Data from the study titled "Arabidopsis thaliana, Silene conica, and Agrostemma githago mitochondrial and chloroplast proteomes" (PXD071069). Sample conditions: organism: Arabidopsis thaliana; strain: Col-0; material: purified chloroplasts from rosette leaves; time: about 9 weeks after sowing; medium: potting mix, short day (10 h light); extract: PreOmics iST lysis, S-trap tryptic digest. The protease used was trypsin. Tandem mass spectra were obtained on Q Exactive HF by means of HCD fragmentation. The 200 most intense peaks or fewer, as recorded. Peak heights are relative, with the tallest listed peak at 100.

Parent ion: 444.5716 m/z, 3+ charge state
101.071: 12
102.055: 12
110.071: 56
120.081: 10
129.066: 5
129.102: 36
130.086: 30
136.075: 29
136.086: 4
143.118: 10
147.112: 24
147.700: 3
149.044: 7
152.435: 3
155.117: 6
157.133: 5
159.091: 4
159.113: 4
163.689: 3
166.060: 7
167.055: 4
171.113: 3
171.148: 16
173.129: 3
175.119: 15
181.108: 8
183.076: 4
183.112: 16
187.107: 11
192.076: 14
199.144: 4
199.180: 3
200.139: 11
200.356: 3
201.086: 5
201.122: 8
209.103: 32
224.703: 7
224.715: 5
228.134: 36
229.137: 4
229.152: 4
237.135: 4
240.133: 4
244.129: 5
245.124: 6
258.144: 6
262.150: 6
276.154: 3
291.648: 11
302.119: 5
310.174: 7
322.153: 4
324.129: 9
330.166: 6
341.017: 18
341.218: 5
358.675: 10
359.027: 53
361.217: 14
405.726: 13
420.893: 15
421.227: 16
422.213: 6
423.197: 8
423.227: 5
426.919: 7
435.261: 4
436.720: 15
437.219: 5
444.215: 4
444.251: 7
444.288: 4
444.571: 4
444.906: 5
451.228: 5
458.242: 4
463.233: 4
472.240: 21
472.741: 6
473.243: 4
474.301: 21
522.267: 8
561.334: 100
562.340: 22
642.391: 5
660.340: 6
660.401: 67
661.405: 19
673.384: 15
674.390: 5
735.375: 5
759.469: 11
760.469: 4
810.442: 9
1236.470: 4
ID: AHDVVHGLNLEK
Confidence: near certain, 99%
Close rivals: nothing close
Modifications: none | Calculated mass: 1330.6993 Da | Mass error: -4.8 ppm | Share of listed intensity explained: 34% | Cleavages seen: 10 of 11 | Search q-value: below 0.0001
Marked peaks: 147.112 y1 | 276.154 y2 | 673.384 y6 | 810.442 y7 | 405.726 y7 2+ | 420.893 y11 3+ | 209.103 b2 | 324.129 b3 | 423.197 b4 | 522.267 b5 | 330.166 b6 2+ | 358.675 b7 2+ | 472.240 b9 2+ | 129.102 y1-H2O | 130.086 y1-NH3 | 258.144 y2-H2O | 463.233 b9-H2O 2+ | 181.108 a2 | 444.571 precursor 3+ | 341.218 internal LNL | 422.213 internal HGLN | 451.228 internal HDVV | 102.055 E immonium | 110.071 H immonium | 421.227 y11 3+ M+1 | 444.906 precursor 3+ M+1 | 472.741 b9 2+ M+1 | 473.243 b9 2+ M+2 | 674.390 y6 M+1